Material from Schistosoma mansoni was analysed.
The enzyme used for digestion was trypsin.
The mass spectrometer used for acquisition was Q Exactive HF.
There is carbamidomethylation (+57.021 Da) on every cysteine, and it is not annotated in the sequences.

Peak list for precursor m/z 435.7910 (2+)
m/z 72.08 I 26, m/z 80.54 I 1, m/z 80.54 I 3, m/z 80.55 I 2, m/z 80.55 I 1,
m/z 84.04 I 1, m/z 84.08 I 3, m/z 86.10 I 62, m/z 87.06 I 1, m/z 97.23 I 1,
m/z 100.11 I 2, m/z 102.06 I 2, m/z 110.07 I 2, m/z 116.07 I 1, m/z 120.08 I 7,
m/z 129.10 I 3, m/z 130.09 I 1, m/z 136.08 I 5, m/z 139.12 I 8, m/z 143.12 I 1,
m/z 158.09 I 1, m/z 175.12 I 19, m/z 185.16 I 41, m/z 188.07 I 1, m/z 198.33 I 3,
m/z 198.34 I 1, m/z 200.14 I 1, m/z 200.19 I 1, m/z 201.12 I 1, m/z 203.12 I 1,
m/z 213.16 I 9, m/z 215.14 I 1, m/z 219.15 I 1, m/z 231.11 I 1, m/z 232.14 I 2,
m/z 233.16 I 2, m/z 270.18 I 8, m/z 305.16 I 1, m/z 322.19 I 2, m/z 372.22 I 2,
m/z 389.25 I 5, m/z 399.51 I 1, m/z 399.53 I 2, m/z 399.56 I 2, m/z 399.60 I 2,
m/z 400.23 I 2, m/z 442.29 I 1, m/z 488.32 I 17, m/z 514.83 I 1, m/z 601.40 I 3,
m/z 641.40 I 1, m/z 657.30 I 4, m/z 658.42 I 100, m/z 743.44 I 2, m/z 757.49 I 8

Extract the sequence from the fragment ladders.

The precursor m/z of 435.7910 at charge 2+ translates to a neutral mass of 869.567 Da.

y series, C-terminal end first, starting from the mass of water plus a proton (19.018):
y1 175.12: +156.10 = R
y3 389.25: +214.13 = a gap (could be L/I + T, in either order)
y4 488.32: +99.07 = V
y5 601.40: +113.08 = L/I
y6 658.42: +57.02 = G
y7 757.49: +99.07 = V
Step from the last y ion to MH+: 113.08 = L/I

b series, reading in from the N-terminus, initial value a proton (1.007):
b2 213.16: +212.15 = a gap (could be L/I + V, in either order)
b3 270.18: +57.02 = G

Reading, N- to C-terminus: LVGLV(214.13 Da)R (unresolved stretches are given as masses). Any L could be I.

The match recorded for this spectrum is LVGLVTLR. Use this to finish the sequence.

214.13 Da is TL, whose residues add up to 214.132.
Peptide mass: 869.570 Da (calculated).

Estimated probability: 99%
Explained peaks:
175.12,y1
389.25,y3
488.32,y4
601.40,y5
658.42,y6
757.49,y7
213.16,b2
270.18,b3
158.09,y1-17
372.22,y3-17
641.40,y6-17
185.16,a2
201.12,int VT
215.14,int TL
72.08,imm. V
86.10,imm. L/I